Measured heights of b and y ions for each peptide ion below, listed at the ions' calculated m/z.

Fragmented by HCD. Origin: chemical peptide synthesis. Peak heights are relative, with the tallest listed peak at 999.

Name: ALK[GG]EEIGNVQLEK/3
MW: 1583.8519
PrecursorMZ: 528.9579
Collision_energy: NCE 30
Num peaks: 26
147.113 140 y_1
185.128 160 b_2
276.155 120 y_2
308.687 40 y_5(2+)
343.179 40 b_5(2+)
389.239 240 y_3
394.219 10 y_7(2+)
399.721 10 b_6(2+)
427.266 140 b_3
450.761 30 y_8(2+)
517.298 330 y_4
534.788 20 b_9(2+)
556.309 70 b_4
616.366 270 y_5
685.352 440 b_5
700.873 280 y_11(2+)
730.409 290 y_6
757.415 30 y_12(2+)
787.431 999 y_7
798.436 90 b_6
855.457 60 b_7
900.515 140 y_8
969.500 50 b_8
1029.557 80 y_9
1068.568 20 b_9
1158.600 50 y_10

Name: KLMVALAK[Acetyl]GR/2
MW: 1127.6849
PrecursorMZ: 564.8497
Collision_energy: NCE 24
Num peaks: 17
175.119 30 y_1
232.140 80 y_2
242.186 270 b_2
373.227 200 b_3
402.246 140 y_3
472.295 320 b_4
473.283 370 y_4
500.802 30 y_9(2+)
543.332 200 b_5
586.367 440 y_5
656.416 160 b_6
657.404 839 y_6
727.453 70 b_7
756.473 480 y_7
887.513 999 y_8
897.559 50 b_8
1000.597 529 y_9

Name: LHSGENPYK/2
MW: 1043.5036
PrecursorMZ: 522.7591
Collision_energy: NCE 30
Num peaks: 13
147.113 369 y_1
251.150 938 b_2
310.176 61 y_2
338.182 123 b_3
407.229 200 y_3
466.217 968 y_8(2+)
521.272 215 y_4
638.289 200 b_6
650.314 369 y_5
707.336 215 y_6
794.368 999 y_7
898.405 31 b_8
931.427 46 y_8

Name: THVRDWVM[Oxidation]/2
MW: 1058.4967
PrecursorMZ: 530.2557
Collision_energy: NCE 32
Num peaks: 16
166.053 919 y_1
239.114 959 b_2
265.122 210 y_2
305.159 190 b_5(2+)
338.182 150 b_3
398.198 480 b_6(2+)
447.733 450 b_7(2+)
451.201 20 y_3
479.732 549 y_7(2+)
494.283 70 b_4
609.310 480 b_5
722.329 310 y_5
795.390 699 b_6
821.397 999 y_6
894.458 579 b_7
958.456 50 y_7

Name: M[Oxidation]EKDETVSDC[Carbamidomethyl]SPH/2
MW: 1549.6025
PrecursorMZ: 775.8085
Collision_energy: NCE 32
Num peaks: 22
156.077 340 y_1
253.130 999 y_2
277.085 160 b_2
340.162 110 y_3
401.163 30 y_7(2+)
405.180 60 b_3
500.192 230 y_4
520.207 130 b_4
526.216 30 b_9(2+)
615.219 130 y_5
637.770 310 y_11(2+)
649.250 110 b_5
702.251 529 y_6
750.297 80 b_6
801.320 180 y_7
849.366 120 b_7
902.367 230 y_8
1031.410 190 y_9
1051.425 90 b_9
1146.437 400 y_10
1274.532 120 y_11
1298.488 80 b_11

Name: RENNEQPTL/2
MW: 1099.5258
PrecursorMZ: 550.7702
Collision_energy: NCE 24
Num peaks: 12
132.102 20 y_1
233.150 30 y_2
322.143 40 b_5(2+)
330.202 500 y_3
386.173 60 b_6(2+)
434.699 30 b_7(2+)
458.261 10 y_4
485.223 120 b_8(2+)
514.237 30 b_4
643.279 90 b_5
771.338 999 b_6
969.438 50 b_8

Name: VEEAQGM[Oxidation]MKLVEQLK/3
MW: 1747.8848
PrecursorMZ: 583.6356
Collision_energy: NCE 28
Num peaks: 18
147.113 60 y_1
229.118 509 b_2
260.197 60 y_2
358.161 80 b_3
388.255 30 y_3
429.198 30 b_4
494.797 10 y_8(2+)
517.298 70 y_4
596.825 220 y_10(2+)
616.366 60 y_5
660.854 130 y_11(2+)
696.373 350 y_12(2+)
760.894 999 y_13(2+)
825.415 490 y_14(2+)
857.545 30 y_7
988.586 20 y_8
1133.533 20 b_10
1192.643 30 y_10

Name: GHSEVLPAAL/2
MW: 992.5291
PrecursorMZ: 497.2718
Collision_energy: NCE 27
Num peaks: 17
132.102 360 y_1
195.088 40 b_2
203.139 380 y_2
274.176 20 y_3
282.120 10 b_3
312.161 40 b_6(2+)
360.687 529 b_7(2+)
371.229 380 y_4
396.206 260 b_8(2+)
411.162 60 b_4
431.725 90 b_9(2+)
484.313 30 y_5
510.231 240 b_5
623.315 999 b_6
720.367 30 b_7
791.405 769 b_8
862.442 440 b_9